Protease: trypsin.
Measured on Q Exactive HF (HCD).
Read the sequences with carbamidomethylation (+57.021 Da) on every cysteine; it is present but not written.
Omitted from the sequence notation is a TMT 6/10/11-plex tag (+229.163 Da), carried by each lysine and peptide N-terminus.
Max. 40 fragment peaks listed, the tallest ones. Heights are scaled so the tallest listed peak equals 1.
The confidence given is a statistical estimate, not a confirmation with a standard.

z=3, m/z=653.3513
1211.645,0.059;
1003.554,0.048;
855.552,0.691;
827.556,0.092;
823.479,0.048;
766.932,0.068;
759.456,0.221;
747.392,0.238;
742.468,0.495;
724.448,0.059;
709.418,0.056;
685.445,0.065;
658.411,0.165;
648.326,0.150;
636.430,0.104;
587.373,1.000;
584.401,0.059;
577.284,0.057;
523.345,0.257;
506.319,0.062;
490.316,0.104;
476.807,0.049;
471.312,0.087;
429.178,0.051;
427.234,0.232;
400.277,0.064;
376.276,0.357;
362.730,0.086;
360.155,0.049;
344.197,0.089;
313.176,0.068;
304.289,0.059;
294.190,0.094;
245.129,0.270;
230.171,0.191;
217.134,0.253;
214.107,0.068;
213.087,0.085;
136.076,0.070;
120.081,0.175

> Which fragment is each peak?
{"y1": 376.276, "y2": 523.345, "y3": 636.430, "y8": 1211.645, "b3": 577.284, "b4": 648.326, "b5": 747.392, "y2-NH3": 506.319, "int PDF": 360.155, "F immonium": 120.081, "whole tag": 230.171}

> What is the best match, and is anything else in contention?
AEM(ox)AVPDFSELFK, probability 99%

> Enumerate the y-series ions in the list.
y1, y2, y3 and y8.

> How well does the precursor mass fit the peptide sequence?
We calculate m/z 653.3497, so the error is +2.5 ppm.

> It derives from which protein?
Endoplasmic reticulum transmembrane helix translocase (Atp13a1, A6KAB6), residues 221 to 233.

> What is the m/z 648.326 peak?
For m/z 648.326, the assignment is b4: the first 4 residues (AEMA), charge 1+.